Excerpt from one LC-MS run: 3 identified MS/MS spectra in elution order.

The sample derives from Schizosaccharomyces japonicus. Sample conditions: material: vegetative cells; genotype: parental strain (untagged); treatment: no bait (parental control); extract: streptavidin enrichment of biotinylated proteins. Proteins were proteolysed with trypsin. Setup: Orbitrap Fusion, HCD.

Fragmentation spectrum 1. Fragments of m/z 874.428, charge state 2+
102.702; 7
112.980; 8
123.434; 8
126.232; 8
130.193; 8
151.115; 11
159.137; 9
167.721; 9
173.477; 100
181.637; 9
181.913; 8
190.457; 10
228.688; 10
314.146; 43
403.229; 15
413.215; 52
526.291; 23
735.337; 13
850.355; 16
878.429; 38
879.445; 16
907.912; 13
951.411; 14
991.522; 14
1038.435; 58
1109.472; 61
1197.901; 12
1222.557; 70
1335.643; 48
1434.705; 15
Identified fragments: b3 (314.15), b4 (413.22), b5 (526.29), y6 (735.34), y7 (850.36), y8 (951.41), y9 (1038.44), y10 (1109.47), y11 (1222.56), y12 (1335.64), y13 (1434.71)
Best candidate: NAQVILASTDSEYSHL [99%]
Theoretical neutral mass: 1746.8424 Da
Matched intensity: 57%
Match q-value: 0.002
Neutral mass: 1746.841 Da

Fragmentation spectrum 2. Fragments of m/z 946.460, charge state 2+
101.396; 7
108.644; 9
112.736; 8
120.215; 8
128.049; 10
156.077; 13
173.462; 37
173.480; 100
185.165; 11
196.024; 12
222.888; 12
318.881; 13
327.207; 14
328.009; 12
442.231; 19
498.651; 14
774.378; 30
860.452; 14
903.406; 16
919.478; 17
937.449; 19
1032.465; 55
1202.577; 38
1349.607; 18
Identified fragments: y1 (156.08), a2 (185.17), b3 (327.21), b4 (442.23), y7 (774.38), b8 (860.45), precursor-H2O(2+) (937.45), y9 (1032.47), y11 (1202.58)
Best candidate: VINDTFGIEEGLM[Oxidation]TTVH [90%]
Theoretical neutral mass: 1890.9033 Da
Matched intensity: 42%
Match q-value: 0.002
Neutral mass: 1890.905 Da

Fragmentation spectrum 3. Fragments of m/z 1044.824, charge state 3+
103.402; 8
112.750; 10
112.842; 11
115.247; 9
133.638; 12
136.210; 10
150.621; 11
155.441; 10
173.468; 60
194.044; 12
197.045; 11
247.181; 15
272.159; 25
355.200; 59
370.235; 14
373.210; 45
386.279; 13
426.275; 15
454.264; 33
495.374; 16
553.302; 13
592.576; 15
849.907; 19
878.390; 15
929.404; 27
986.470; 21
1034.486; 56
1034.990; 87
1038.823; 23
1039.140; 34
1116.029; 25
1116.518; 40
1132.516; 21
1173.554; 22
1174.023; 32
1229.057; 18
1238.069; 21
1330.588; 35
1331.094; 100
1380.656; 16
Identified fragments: b3 (272.16), b4-H2O (355.20), b4 (373.21), b5-H2O (454.26), y5 (553.30), y17(2+) (929.40), y19(2+) (1034.49), y19(2+)+i (1034.99), precursor-NH3(3+) (1038.82), y20(2+) (1116.03), y10 (1132.52), y21(2+) (1173.55), y22-NH3(2+) (1229.06), y24(2+) (1330.59), y24(2+)+i (1331.09)
Best candidate: TGLTVGEQDYPISAGHEMIFTTDDAYATK isolated at M+1 [90%]
Theoretical neutral mass: 3130.4441 Da
Matched intensity: 57%
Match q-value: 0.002
Neutral mass: 3131.450 Da (M+1 peak)